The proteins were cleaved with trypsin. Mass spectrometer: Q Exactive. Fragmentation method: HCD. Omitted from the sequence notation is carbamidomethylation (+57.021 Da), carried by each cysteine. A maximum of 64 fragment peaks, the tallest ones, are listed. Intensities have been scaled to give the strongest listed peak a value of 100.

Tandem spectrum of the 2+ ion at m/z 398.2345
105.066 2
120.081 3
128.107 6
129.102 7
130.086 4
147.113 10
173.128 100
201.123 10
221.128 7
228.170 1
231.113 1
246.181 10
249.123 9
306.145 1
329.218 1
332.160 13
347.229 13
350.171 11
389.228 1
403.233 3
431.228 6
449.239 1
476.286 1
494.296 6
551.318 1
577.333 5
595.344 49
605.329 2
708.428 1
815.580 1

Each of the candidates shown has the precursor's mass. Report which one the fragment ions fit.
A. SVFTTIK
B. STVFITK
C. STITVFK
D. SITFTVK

SITFTVK, labeled D. Matched ions (b and y): 2 for A, 2 for B, 3 for C and 8 for D.

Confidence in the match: very strong
Ions assigned:
* 120.081 = Imm-F
* 129.102 = y(1)-H2O
* 130.086 = y(1)-NH3
* 147.113 = y(1)
* 173.128 = a(2)
* 201.123 = b(2)
* 221.128 = int. TF-CO
* 228.170 = y(2)-H2O
* 231.113 = int. TF-H2O
* 246.181 = y(2)
* 249.123 = int. TF
* 329.218 = y(3)-H2O
* 332.160 = int. TFT-H2O
* 347.229 = y(3)
* 350.171 = int. TFT
* 389.228 = parent-H2O²⁺
* 431.228 = b(4)-H2O
* 449.239 = b(4)
* 476.286 = y(4)-H2O
* 494.296 = y(4)
* 577.333 = y(5)-H2O
* 595.344 = y(5)
* 708.428 = y(6)